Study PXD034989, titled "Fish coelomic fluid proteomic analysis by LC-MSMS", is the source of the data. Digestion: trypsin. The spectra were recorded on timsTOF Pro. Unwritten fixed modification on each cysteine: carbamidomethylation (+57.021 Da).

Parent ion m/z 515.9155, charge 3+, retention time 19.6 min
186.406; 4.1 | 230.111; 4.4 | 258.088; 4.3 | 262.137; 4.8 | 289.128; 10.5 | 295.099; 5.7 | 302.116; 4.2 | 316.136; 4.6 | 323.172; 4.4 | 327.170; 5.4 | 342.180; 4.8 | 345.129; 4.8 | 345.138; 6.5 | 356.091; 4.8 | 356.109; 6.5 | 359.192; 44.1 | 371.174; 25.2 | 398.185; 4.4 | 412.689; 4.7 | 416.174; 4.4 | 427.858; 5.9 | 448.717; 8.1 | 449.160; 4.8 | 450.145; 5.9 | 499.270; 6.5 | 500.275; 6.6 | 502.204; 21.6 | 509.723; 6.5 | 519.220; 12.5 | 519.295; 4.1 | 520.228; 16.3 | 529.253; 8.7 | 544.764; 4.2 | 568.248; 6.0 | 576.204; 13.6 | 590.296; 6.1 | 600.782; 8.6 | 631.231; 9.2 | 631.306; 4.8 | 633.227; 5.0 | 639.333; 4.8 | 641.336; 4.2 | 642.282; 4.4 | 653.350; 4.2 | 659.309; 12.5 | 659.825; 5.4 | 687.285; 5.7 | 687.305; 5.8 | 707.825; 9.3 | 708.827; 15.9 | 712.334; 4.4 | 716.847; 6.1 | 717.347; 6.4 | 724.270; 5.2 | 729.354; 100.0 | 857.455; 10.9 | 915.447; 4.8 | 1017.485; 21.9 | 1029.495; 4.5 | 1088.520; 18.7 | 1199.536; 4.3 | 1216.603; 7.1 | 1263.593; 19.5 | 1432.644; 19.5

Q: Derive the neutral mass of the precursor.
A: With 1.00728 as the proton mass, (m/z − 1.00728) × 3 = 1544.725 Da.

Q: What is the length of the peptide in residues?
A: 13 residues long.

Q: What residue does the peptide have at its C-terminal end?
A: K (lysine).

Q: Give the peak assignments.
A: 230.111 (internal TQ); 258.088 (internal CP); 262.137 (y2); 345.138 (internal DTQ); 359.192 (y3); 371.174 (internal PLC); 416.174 (internal DTQA); 448.717 (b8-H2O^2); 499.270 (internal CKPL); 502.204 (y4-NH3); 519.220 (y4); 529.253 (b5); 544.764 (y9^2); 659.309 (y11^2); 707.825 (y12-H2O^2); 712.334 (y6-NH3); 729.354 (y6); 857.455 (y7); 1017.485 (y8); 1088.520 (y9); 1199.536 (y10-NH3); 1216.603 (y10); 1432.644 (y12)

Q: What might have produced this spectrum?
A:
1. IDTQACKPLCPDK | almost certain

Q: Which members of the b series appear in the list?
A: b5.

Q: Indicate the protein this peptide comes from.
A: Alpha-2-HS-glycoprotein 1 (ahsg1, A0A1S3KKE9, Salmo salar), residues 221 to 233 (not unique: other genes encoding it, 1).

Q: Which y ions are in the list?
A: y2, y3, y4, y6, y7, y8, y9, y10, y11 and y12.